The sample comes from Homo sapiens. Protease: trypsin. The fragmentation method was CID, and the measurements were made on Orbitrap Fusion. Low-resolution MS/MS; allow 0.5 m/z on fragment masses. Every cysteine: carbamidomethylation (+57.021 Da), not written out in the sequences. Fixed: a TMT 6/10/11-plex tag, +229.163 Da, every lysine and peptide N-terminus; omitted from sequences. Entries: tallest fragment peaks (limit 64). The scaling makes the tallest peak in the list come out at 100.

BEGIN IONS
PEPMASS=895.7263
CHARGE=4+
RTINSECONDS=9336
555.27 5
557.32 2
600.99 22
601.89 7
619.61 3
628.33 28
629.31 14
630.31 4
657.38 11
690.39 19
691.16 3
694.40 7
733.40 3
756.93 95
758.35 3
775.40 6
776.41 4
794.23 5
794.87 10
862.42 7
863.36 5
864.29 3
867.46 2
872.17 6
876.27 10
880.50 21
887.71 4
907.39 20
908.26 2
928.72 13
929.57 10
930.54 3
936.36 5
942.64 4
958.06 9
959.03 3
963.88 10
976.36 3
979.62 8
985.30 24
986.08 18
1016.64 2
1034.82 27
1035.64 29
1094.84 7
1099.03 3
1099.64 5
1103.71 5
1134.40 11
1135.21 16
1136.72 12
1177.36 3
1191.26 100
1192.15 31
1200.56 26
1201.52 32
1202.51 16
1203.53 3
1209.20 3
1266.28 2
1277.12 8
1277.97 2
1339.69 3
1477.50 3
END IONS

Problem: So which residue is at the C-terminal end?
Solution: Arginine (R).

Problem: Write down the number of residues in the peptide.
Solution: 31 residues in total.

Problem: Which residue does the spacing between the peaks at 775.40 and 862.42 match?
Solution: The difference is 87.02, which corresponds to serine (S), residue mass 87.03.

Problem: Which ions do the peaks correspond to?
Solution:
* 628.33 = y5
* 775.40 = y6
* 862.42 = y7
* 1103.71 = y9
* 1200.56 = y10
* 600.99 = y10 2+
* 657.38 = y11 2+
* 756.93 = y13 2+
* 1201.52 = y21 2+
* 872.17 = b15 2+
* 928.72 = b16 2+
* 985.30 = b17 2+
* 1034.82 = b18 2+
* 1134.40 = b20 2+
* 758.35 = y6-NH3
* 629.31 = y5 iso1
* 776.41 = y6 iso1
* 863.36 = y7 iso1

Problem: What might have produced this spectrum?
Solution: CTATNAAGTTQSHVLLLVQALPQISM(ox)PQEVR (prob. 99%)

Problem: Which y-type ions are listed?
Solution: y5, y6, y7, y9, y10, y11, y13 and y21.

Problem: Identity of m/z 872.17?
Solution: Assignment for m/z 872.17: b15 2+, i.e. the first 15 residues (CTATNAAGTTQSHVL), charge 2+.